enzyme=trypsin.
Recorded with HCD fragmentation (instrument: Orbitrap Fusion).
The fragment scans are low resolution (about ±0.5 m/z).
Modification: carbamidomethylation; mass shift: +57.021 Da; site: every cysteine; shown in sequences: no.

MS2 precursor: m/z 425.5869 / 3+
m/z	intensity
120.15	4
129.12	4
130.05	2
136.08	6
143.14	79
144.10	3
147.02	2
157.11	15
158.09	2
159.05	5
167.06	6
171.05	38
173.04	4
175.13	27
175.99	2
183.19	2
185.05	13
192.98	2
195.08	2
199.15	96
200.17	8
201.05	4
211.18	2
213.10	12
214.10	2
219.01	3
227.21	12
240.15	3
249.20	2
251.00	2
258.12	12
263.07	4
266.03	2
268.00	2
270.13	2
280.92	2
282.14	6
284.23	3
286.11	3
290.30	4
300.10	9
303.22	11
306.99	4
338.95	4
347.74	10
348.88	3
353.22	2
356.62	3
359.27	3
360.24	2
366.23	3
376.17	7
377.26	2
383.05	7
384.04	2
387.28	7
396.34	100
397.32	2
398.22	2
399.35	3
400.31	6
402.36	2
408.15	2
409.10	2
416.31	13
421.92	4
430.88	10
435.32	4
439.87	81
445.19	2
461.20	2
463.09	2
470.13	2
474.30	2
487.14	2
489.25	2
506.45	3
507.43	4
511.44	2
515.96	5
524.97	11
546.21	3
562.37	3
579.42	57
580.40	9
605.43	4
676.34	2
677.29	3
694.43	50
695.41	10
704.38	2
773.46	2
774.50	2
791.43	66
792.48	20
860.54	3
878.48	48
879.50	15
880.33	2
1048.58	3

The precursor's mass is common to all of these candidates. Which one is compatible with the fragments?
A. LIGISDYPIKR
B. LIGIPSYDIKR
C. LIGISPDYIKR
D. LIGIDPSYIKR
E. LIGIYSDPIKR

The answer is LIGISPDYIKR, option C.

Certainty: 99%
Labelled peaks: 136.08 = Y immonium | 157.11 = y1-H2O | 175.13 = y1 | 199.15 = a2 | 227.21 = b2 | 284.23 = b3 | 303.22 = y2 | 347.74 = y5^2 | 396.34 = y6^2 | 416.31 = y3 | 439.87 = y7^2 | 524.97 = y9^2 | 562.37 = y4-NH3 | 579.42 = y4 | 580.40 = y4 isotope | 694.43 = y5 | 695.41 = y5 isotope | 791.43 = y6 | 792.48 = y6 isotope | 878.48 = y7 | 879.50 = y7 isotope | 1048.58 = y9